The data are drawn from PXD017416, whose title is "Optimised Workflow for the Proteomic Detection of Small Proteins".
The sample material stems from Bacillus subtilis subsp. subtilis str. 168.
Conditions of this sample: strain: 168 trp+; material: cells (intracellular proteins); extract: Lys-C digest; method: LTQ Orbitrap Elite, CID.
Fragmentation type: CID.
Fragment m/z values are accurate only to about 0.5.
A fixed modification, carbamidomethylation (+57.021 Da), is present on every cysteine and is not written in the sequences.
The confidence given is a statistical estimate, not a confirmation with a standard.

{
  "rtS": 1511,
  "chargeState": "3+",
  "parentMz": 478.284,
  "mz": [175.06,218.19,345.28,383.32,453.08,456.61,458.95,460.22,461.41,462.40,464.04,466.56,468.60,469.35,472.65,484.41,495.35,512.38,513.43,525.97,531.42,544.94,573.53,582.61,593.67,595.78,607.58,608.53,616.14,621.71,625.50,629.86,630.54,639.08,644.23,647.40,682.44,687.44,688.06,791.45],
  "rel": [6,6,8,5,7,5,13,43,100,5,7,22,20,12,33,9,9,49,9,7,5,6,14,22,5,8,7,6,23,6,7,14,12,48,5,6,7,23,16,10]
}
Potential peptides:
1. RLIEIGSYRGIR	0.99
Formula: C63H109N21O17
Monoisotopic mass: 1431.8310 Da
From protein: Small ribosomal subunit protein uS13 (rpsM, P20282)
Protein's organism: Bacillus subtilis
Observed mass: 1431.830 Da
Matched peaks:
mz,ion
175.06,y_1
345.28,y_3
383.32,b_3
461.41,y_8²⁺
472.65,prec-H2O³⁺
484.41,y_4-NH3 or a_4
495.35,b_4-NH3
512.38,b_4
513.43,b_4 iso1
525.97,y_9²⁺
544.94,b_9²⁺
573.53,b_10²⁺ or y_10-H2O²⁺
582.61,y_10²⁺
607.58,b_5-H2O
625.50,b_5
629.86,b_11²⁺ or y_11-H2O²⁺
639.08,y_11²⁺
647.40,y_5-NH3
682.44,b_6
791.45,y_7-NH3